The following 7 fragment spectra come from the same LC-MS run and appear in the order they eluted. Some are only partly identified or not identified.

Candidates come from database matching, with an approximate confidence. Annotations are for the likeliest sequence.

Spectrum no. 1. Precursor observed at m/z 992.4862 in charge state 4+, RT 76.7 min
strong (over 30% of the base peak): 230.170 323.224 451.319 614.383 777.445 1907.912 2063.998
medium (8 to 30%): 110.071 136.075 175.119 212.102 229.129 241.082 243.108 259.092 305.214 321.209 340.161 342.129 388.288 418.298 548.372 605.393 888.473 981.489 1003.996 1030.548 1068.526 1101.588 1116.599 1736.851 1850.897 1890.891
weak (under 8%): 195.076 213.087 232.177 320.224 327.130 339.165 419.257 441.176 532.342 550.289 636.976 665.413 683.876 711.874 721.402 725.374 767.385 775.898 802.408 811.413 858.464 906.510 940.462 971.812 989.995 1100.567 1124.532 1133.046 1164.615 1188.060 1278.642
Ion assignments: 451.319 (y1), 614.383 (y2), 777.445 (y3), 1116.599 (y6), 1030.548 (b7), 1101.588 (b8), 725.374 (b11^2), 775.898 (b12^2), 811.413 (b13^2), 1736.851 (b14), 1850.897 (b15), 1907.912 (b16), 1003.996 (b17^2), 2063.998 (b18), 888.473 (y4-17), 550.289 (y6-17^2), 767.385 (b12-17^2), 802.408 (b13-18^2), 1890.891 (b16-17), 1188.060 (b21-18^2), 212.102 (PN internal), 213.087 (DP internal), 241.082 (EE-18 internal), 243.108 (NQ internal), 259.092 (EE internal), 327.130 (DPN internal), 340.161 (PNQ internal), 110.071 (Imm-H), 136.075 (Imm-Y), 305.214 (tag ion)
Top candidate: [+304.2071]-Q[-17.0265]LNQTASAPNHTADNGVGAEEETLDPNQYYK[+304.2071]
Probability: 0.10
Other candidates: [+304.2071]-QLNQ[-17.0265]TASAPNHTADNGVGAEEETLDPNQYYK[+304.2071] (confidence 0.10); [+304.2071]-QLN[-17.0265]QTASAPNHTADNGVGAEEETLDPNQYYK[+304.2071] (confidence 0.10)
The site of the modification is ambiguous.

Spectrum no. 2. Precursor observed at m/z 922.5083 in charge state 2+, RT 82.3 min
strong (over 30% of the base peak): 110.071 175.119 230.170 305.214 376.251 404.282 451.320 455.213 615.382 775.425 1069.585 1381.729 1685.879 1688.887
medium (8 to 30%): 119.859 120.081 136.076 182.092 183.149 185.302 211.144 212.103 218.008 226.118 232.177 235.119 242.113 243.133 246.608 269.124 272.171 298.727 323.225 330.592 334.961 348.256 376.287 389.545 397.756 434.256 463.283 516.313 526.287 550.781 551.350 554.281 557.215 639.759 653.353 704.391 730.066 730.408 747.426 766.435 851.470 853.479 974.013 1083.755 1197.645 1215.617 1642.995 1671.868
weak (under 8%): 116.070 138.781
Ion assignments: 175.119 (y1), 516.313 (y4), 615.382 (y5), 730.408 (y6), 1069.585 (y9), 1197.645 (y11), 1381.729 (y13), 376.251 (b1), 463.283 (b2), 704.391 (b5), 775.425 (b6), 526.287 (y9-18^2), 348.256 (a1), 747.426 (a6), 226.118 (GAP internal), 242.113 (P[+15.9949]AG internal), 455.213 (PLED internal), 554.281 (PLEDV internal), 653.353 (PLEDVV internal), 305.214 (tag ion)
Top candidate: [+304.2071]-ASP[+15.9949]AGAPLEDVVIER
Probability: 0.75

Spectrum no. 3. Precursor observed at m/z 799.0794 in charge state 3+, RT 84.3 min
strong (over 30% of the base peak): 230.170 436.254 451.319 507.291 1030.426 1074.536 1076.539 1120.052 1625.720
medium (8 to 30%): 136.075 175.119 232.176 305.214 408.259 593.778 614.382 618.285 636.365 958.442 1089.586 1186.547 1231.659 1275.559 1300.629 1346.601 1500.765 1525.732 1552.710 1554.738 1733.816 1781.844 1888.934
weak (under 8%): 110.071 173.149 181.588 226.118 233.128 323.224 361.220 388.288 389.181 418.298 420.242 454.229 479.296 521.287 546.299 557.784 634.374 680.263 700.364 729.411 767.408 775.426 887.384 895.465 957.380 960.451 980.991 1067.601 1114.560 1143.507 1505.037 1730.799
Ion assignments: 451.319 (y1), 614.382 (y2), 729.411 (y3), 1067.601 (y7), 1500.765 (y12), 1888.934 (y15), 436.254 (b1), 507.291 (b2), 767.408 (b4), 895.465 (b5), 1186.547 (b8), 1781.844 (b15), 408.259 (a1), 479.296 (a2), 226.118 (APG internal), 389.181 (PYQ internal), 454.229 (PGALD internal), 680.263 (PYQGPD[+21.9819] internal), 136.075 (Imm-Y), 305.214 (tag ion)
Top candidate: [+304.2071]-MAPYQGPDAAPGALDYK[+304.2071] with a sodium ion in place of a proton (+21.982 Da); the site is not settled
Probability: 0.90

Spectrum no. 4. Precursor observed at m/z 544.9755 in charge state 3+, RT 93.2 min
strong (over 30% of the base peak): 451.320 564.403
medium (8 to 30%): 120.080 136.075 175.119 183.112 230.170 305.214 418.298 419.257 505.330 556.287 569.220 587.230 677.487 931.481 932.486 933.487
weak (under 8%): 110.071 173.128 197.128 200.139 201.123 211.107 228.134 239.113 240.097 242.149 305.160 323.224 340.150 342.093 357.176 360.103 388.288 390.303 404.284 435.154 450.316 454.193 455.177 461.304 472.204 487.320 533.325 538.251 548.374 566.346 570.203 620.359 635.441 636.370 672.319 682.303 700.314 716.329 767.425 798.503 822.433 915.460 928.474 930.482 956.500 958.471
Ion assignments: 451.320 (y1), 564.403 (y2), 677.487 (y3), 228.134 (b2), 357.176 (b3), 472.204 (b4), 587.230 (b5), 700.314 (b6), 211.107 (b2-17), 340.150 (b3-17), 454.193 (b4-18), 455.177 (b4-17), 569.220 (b5-18), 570.203 (b5-17), 682.303 (b6-18), 200.139 (a2), 672.319 (a6), 242.149 (IQ internal), 342.093 (EDD-18 internal), 360.103 (EDD internal), 305.214 (tag ion)
Top candidate: QVEDDIQQLLK[+304.2071]
Probability: 0.99

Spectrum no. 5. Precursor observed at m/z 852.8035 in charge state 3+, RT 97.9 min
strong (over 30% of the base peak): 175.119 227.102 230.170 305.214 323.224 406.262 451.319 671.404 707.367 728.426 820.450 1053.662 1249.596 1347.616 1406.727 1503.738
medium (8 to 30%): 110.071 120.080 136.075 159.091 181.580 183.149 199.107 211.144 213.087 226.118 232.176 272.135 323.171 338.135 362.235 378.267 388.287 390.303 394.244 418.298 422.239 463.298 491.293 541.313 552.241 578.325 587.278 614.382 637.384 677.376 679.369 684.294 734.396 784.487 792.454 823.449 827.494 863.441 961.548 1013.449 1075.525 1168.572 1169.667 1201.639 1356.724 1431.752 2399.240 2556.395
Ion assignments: 451.319 (y1), 614.382 (y2), 671.404 (y3), 784.487 (y4), 1053.662 (y7), 491.293 (b1), 578.325 (b2), 707.367 (b3), 820.450 (b4), 1503.738 (b10), 463.298 (a1), 679.369 (a3), 792.454 (a4), 2556.395 (precursor), 684.294 (PEADRN[+0.9840] internal), 136.075 (Imm-Y), 159.091 (Imm-W), 305.214 (tag ion)
Top candidate: [+304.2071]-WSEIPEADRN[+0.9840]GLVLGYK[+304.2071]
Probability: 0.90

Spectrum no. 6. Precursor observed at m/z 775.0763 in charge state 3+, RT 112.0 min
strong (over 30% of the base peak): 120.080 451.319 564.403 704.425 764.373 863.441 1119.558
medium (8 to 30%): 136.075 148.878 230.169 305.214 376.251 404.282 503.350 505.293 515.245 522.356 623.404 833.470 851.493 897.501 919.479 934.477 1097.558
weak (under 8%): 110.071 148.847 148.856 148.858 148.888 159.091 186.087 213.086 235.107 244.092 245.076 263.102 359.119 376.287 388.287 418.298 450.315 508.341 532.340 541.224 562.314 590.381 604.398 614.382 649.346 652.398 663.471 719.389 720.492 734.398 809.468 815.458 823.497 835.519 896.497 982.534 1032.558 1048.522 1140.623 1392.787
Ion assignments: 451.319 (y1), 564.403 (y2), 663.471 (y3), 720.492 (y4), 835.519 (y5), 404.282 (b1), 503.350 (b2), 590.381 (b3), 704.425 (b4), 851.493 (b5), 982.534 (b6), 1097.558 (b7), 376.287 (a1), 823.497 (a5), 120.080 (Imm-F), 305.214 (tag ion)
Top candidate: [+304.2071]-VVSNFMDFDEN[+0.9840]GVLK[+304.2071]
Probability: 0.98

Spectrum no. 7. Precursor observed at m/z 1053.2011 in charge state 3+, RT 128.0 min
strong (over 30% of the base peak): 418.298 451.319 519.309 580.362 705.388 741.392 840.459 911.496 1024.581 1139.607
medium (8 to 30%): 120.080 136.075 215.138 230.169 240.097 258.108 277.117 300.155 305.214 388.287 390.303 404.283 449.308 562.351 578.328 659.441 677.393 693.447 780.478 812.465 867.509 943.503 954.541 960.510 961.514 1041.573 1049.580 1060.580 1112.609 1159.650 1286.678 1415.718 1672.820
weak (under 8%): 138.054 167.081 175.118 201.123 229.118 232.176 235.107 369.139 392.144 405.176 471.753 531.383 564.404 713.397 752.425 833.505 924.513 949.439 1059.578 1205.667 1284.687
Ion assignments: 451.319 (y1), 580.362 (y2), 418.298 (b1), 531.383 (b2), 659.441 (b3), 833.505 (b5), 1049.580 (b7), 1205.667 (b9), 562.351 (y2-18), 390.303 (a1), 120.080 (Imm-F), 136.075 (Imm-Y), 305.214 (tag ion)
Top candidate: [+304.2071]-ILQSSSEVGYDAM[+15.9949]LGDFVN[+0.9840]MVEK[+304.2071]
Probability: 0.30

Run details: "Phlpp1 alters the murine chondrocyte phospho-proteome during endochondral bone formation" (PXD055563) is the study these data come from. Sample origin: Mus musculus. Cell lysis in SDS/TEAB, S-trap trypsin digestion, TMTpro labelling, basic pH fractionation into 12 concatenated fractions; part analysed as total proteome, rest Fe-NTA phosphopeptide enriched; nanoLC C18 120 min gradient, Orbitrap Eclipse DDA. Conditions of this sample: material: chondrocytes; extract: total protein (unenriched); fraction: 04. Digestion enzyme: trypsin.